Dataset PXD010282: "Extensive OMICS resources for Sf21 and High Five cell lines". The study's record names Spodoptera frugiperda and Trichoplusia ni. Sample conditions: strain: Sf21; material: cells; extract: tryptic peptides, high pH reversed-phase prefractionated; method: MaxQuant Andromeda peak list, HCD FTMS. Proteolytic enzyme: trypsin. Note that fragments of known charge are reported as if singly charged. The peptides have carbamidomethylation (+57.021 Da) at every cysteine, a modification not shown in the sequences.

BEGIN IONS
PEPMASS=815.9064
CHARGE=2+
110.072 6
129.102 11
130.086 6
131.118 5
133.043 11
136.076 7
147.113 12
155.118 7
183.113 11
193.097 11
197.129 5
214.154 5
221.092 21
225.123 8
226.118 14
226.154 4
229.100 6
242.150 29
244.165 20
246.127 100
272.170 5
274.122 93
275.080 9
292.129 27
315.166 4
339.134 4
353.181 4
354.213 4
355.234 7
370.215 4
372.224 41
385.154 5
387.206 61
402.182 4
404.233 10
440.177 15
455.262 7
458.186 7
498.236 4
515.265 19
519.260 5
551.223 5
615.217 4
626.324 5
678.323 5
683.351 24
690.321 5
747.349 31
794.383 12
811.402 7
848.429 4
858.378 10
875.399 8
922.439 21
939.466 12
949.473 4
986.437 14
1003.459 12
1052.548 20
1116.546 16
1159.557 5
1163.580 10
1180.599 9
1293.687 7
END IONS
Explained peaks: 147.113 -> y1+; 372.224 -> y3+; 519.260 -> y4+; 690.321 -> y6+; 747.349 -> y7+; 875.399 -> y8+; 1003.459 -> y9+; 1116.546 -> y10+; 274.122 -> b2+; 387.206 -> b3+; 515.265 -> b4+; 129.102 -> y1-H2O+; 130.086 -> y1-NH3+; 354.213 -> y3-H2O+; 455.262 -> y4-CH4SO+; 626.324 -> y6-CH4SO+; 683.351 -> y7-CH4SO+; 811.402 -> y8-CH4SO+; 858.378 -> y8-NH3+; 939.466 -> y9-CH4SO+; 986.437 -> y9-NH3+; 1052.548 -> y10-CH4SO+; 1180.599 -> y11-CH4SO+; 1293.687 -> y12-CH4SO+; 498.236 -> b4-NH3+; 133.043 -> a1+; 246.127 -> a2+; 214.154 -> internal LQ-CO; 226.118 -> internal PQ; 242.150 -> internal LQ; 355.234 -> internal LLQ
Top candidate: CLLQIQQGGNM(ox)PQK (confidence 0.99)
Mods: oxidation on M11
Monoisotopic mass: 1629.7967 Da
Mass error: +0.9 ppm
Matched intensity: 69%
Cleavages seen: 10 of 13
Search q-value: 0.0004
Taxon: Spodoptera frugiperda
Observed mass: 1629.798 Da